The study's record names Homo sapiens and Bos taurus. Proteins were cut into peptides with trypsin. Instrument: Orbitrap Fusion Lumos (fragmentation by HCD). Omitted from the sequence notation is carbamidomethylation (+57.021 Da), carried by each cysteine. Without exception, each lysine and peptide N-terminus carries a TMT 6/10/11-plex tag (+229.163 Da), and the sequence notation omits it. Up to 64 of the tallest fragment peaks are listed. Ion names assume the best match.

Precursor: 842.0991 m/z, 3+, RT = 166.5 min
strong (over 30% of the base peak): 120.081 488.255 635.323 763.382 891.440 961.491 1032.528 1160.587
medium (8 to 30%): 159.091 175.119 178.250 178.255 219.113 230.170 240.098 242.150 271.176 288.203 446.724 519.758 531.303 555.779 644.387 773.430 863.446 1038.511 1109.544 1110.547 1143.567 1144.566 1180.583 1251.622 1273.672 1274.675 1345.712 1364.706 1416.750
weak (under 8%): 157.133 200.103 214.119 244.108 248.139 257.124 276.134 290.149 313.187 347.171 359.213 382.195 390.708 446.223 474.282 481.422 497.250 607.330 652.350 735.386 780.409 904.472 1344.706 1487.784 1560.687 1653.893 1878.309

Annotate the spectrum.
- y1 +R, 175.119
- y2 +L, 288.203
- y3 +W, 474.282
- y4 +G, 531.303
- y5 +I, 644.387
- y6 +E, 773.430
- y7 +M, 904.472
- y8 +G, 961.491
- y9 +A, 1032.528
- y10 +Q, 1160.587
- y11 +L, 1273.672
- y12 +A, 1344.706
- b1 +E, 359.213
- b2 +E, 488.255
- b3 +F, 635.323
- b4 +Q, 763.382
- b5 +Q, 891.440
- b6 +F, 1038.511
- b7 +A, 1109.544
- b8 +A, 1180.583
- b9 +A, 1251.622
- b10 +L, 1364.706
- y2-NH3, 271.176
- y10-NH3, 1143.567
- y14-NH3++, 735.386
- a3, 607.330
- a5, 863.446
- internal QA, 200.103
- internal AAA, 214.119
- internal FA, 219.113
- internal LQ, 242.150
- internal GW, 244.108
- internal FQ-CO, 248.139
- internal QQ, 257.124
- internal FQ, 276.134
- internal FAA, 290.149
- internal ALQ, 313.187
- internal QFA, 347.171
- imm. F, 120.081
- imm. W, 159.091
- intact tag, 230.170
- b7 iso1, 1110.547
- y11 iso1, 1274.675

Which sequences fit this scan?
{"EEFQQFAAALQAGMEIGWLR": "99%"}

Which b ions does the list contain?
b1, b2, b3, b4, b5, b6, b7, b8, b9 and b10.

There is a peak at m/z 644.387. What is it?
m/z 644.387 is identified as y5, representing the last 5 residues (IGWLR), charge 1+.